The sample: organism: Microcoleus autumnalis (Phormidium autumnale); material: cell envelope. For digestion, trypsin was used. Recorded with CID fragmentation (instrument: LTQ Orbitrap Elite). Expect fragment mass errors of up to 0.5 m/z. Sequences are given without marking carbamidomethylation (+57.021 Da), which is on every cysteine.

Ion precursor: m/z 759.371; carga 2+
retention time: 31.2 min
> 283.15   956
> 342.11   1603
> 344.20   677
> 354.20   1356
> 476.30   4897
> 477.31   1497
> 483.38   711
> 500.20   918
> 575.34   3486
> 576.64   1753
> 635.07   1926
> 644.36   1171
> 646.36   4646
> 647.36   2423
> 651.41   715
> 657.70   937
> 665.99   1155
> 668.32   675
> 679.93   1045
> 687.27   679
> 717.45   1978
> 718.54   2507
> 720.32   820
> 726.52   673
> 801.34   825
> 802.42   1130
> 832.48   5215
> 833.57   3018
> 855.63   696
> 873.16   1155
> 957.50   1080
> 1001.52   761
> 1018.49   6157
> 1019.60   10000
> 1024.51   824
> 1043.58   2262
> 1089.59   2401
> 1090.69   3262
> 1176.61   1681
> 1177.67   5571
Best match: AAAQSAWDAAVTAER, secure, 99%
Modifications: none | Elemental formula: C64H100N20O23 | Intensity explained: 51% | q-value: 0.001
Ions assigned:
ion	m/z
y4	476.30
y5	575.34
y6	646.36
y7	717.45
y8	832.48
y9	1018.49
y10	1089.59
y11	1176.61
b4	342.11
b6	500.20
b8	801.34
y9-NH3	1001.52
b6-NH3	483.38
b7-H2O	668.32
b11-H2O	1024.51
y4 isotope	477.31
y6 isotope	647.36
y8 isotope	833.57